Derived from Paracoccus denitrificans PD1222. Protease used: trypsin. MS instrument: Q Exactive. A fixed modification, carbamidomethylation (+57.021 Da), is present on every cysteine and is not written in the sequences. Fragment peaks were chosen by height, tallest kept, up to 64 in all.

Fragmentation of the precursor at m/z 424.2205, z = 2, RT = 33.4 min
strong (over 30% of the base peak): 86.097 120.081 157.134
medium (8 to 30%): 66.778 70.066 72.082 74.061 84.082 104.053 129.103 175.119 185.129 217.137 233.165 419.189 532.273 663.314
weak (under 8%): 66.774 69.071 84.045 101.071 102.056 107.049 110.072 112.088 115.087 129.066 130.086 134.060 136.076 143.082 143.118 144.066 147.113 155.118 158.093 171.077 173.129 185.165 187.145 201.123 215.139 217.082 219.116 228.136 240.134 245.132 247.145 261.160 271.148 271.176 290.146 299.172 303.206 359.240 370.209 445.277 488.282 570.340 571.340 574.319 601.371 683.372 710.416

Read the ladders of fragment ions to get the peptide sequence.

Neutral mass 846.426 Da (precursor m/z 424.2205, 2+).

y series from the C-terminal end, starting value H2O + H+ (19.018):
y1 175.119: +156.101 = R
y2 290.146: +115.027 = D
y3 419.189: +129.043 = E
y4 532.273: +113.084 = L/I
y5 663.314: +131.041 = M
The last y ion falls 184.12 short of MH+, which corresponds to a mass that would fit A + L/I

Putting the steps together: [gap 184.12]MLEDR. This is not a full sequence. I and L are not distinguished.

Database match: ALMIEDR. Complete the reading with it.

184.12 Da is AL, whose residues add up to 184.121.
Whole peptide: calculated 846.427 Da, measured 846.426.

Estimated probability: 98%
Fragment annotation: 86.097 immonium L/I | 157.134 a2 | 663.314 y5 | 185.129 b2 | 175.119 y1 | 104.053 immonium M | 532.273 y4 | 419.189 y3 | 217.137 internal LM-CO | 290.146 y2 | 84.045 immonium E-H2O | 102.056 immonium E | 158.093 y1-NH3 | 112.088 immonium R-NH3 | 245.132 internal LM